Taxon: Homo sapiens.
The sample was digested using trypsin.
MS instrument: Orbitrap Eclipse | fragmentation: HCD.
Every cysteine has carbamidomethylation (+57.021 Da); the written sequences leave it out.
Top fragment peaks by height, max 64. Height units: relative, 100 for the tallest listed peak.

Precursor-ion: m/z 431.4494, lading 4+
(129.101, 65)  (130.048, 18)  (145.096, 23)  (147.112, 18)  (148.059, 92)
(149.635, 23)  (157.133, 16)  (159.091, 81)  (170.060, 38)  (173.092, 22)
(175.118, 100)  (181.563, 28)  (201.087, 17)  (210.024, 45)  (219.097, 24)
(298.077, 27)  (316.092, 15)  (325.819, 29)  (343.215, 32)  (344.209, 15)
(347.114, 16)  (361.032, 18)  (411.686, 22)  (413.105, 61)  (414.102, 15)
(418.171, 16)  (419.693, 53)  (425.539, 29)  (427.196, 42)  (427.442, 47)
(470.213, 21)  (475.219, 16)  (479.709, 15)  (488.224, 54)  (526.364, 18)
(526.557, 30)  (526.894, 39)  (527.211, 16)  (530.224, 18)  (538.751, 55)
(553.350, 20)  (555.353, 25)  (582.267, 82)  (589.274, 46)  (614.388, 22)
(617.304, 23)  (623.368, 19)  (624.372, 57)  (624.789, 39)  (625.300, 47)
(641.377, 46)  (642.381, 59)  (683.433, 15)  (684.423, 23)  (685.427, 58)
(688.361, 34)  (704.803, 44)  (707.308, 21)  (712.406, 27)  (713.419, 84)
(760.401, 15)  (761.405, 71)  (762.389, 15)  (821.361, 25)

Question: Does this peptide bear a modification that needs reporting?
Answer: No, nothing to report.

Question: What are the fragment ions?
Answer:
m/z 175.118: y1 +R
m/z 419.693: y6(2+)
m/z 488.224: y7(2+) +H
m/z 325.819: y7(3+)
m/z 538.751: y8(2+) +T
m/z 589.274: y9(2+) +T
m/z 624.789: y10(2+) +A
m/z 704.803: y11(2+) +C
m/z 470.213: y11(3+)
m/z 475.219: b3 +KWC
m/z 707.308: y5-NH3
m/z 821.361: y6-NH3
m/z 479.709: y7-NH3(2+)
m/z 530.224: y8-NH3(2+)
m/z 427.196: p-NH3(4+)
m/z 159.091: imm(W)

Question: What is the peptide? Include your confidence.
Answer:
  KWCATTHNYDRDR (secure, 99%)

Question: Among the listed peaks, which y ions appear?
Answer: y1, y6, y7, y8, y9, y10 and y11.

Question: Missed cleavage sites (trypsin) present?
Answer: After K1 and R11; 2 in total.

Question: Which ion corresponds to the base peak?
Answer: m/z 175.118 represents y1, namely the last residue (R), charge 1+.

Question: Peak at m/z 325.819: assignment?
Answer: Assignment for m/z 325.819: y7(3+), i.e. the last 7 residues (HNYDRDR), charge 3+.